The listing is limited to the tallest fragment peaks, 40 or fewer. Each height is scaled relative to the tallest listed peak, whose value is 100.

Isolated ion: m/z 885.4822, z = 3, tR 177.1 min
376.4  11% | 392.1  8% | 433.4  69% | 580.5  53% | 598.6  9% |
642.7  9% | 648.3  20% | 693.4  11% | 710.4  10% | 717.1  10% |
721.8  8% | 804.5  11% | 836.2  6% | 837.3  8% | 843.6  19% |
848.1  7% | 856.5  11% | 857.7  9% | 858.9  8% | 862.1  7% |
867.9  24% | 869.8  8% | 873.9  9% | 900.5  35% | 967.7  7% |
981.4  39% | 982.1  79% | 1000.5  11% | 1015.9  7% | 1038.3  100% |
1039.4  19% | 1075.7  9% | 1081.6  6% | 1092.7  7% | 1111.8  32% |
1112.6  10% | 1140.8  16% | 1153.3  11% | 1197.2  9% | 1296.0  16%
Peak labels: 376.4 -> y1; 433.4 -> y2; 580.5 -> y3; 693.4 -> y4; 856.5 -> y5; 804.5 -> b6; 1081.6 -> b8; 598.6 -> b10²⁺; 843.6 -> b14²⁺; 981.4 -> b16²⁺; 1038.3 -> b17²⁺; 1111.8 -> b18²⁺
Match: (tmt)-LYLGGANYGGVFDELYLFGK(tmt) - strong
Molecular formula: C122[13C]8H190N24[15N]2O33; Monoisotopic mass: 2653.4198 Da; Matched intensity: 49%; Bond coverage: 9 of 19; Source protein: Peptidyl-Asp metallopeptidase (PAPYR_9200, A0ABQ8U8Y9); Neutral mass: 2653.425 Da; Order not fixed by the main ion series: L1-A6, N7-Y8, V11-E14

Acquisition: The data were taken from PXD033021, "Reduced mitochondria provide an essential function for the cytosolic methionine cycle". The sample comes from Paratrimastix pyriformis. Recorded for this sample: material: cells; tmt channels: differential centrifugation subcellular fractions (LOPIT). Proteins were digested with trypsin. Acquisition details: instrument Orbitrap Fusion, fragmentation CID. The fragment scans are low resolution (about ±0.5 m/z).